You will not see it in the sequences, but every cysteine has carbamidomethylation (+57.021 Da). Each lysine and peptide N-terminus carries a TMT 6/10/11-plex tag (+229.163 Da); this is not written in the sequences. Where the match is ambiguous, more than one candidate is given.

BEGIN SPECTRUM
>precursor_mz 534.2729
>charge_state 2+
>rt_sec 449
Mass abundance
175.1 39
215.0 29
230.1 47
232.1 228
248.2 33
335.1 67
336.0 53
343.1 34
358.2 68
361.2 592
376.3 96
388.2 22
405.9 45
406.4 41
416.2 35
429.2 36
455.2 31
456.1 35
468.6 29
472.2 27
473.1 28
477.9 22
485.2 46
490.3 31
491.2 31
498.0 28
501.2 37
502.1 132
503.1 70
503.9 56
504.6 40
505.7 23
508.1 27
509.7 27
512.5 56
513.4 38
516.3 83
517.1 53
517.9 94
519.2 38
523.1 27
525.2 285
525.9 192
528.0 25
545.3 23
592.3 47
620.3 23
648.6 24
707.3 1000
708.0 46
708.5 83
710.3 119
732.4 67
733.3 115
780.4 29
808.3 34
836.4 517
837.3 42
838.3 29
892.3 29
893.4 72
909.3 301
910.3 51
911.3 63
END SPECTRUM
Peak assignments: 175.1 y1 | 232.1 y2 | 343.1 y3-18 | 358.2 b1 | 361.2 y3 | 429.2 b2 | 525.2 p-18(2+) | 592.3 b3 | 707.3 b4 | 710.3 y6 | 836.4 b5 | 837.3 b5+i | 893.4 b6
Likeliest peptide: QAYDEGR, probability 98%
Mods: only the fixed ones | Elemental formula: C42[13C]4H71N12[15N]O16 | Calculated mass: 1066.5246 Da | Mass error: +6.2 ppm | Bonds covered: 6 of 6 | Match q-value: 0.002 | From protein: ATP synthase gamma chain (atpG, P0ABA8) | Measured neutral mass: 1066.531 Da | Termini: one end was not made by the enzyme

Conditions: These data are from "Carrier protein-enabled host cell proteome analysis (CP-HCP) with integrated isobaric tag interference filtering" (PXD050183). Sampled organism(s): Escherichia coli. Sample details: strain: DH5-alpha; material: cell lysate digest; medium: LB broth. Digested with trypsin. Instrument: Orbitrap Fusion (fragmentation by CID). Fragment tolerance: 0.5 m/z.